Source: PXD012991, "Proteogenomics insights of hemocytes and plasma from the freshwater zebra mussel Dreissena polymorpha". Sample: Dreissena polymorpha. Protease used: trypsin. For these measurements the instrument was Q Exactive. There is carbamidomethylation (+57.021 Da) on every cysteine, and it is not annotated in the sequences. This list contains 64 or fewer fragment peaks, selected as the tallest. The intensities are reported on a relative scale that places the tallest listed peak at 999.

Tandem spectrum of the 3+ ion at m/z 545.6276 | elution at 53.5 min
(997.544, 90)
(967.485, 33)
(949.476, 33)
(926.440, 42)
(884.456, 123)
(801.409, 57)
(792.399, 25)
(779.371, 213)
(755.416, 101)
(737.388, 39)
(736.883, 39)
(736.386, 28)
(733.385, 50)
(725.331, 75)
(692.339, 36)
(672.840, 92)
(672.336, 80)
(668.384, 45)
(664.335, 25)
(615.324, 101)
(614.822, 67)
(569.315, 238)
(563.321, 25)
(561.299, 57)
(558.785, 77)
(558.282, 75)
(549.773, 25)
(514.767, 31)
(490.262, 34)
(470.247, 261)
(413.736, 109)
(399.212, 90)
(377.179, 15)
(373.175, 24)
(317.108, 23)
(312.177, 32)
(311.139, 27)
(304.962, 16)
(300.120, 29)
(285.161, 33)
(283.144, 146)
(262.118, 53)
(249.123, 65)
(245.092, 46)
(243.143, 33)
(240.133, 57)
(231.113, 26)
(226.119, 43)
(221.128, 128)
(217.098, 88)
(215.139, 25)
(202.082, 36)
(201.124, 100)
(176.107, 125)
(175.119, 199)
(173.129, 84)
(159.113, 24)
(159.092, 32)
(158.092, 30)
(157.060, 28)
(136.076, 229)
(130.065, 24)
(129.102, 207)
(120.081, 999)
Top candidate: FTFNKLESVVASHR (prob. 99%)
Mods: none; Error: +2.0 ppm; Matched intensity: 48%; Bond coverage: 11 of 13; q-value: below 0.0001; Species: Dreissena polymorpha; Order not fixed by the main ion series: F1-T2, F3-N4
Fragment annotation:
| m/z | ion |
|---|---|
| 120.081 | imm. F |
| 158.092 | y1-NH3 |
| 175.119 | y1 |
| 221.128 | a2 |
| 231.113 | b2-H2O |
| 249.123 | b2 |
| 262.118 | int(FN) |
| 285.161 | y5²⁺ |
| 312.177 | y2 |
| 399.212 | y3 |
| 470.247 | y4 |
| 563.321 | y10²⁺ |
| 569.315 | y5 |
| 668.384 | y6 |
| 755.416 | y7 |
| 884.456 | y8 |
| 949.476 | b8-H2O |
| 967.485 | b8 |
| 997.544 | y9 |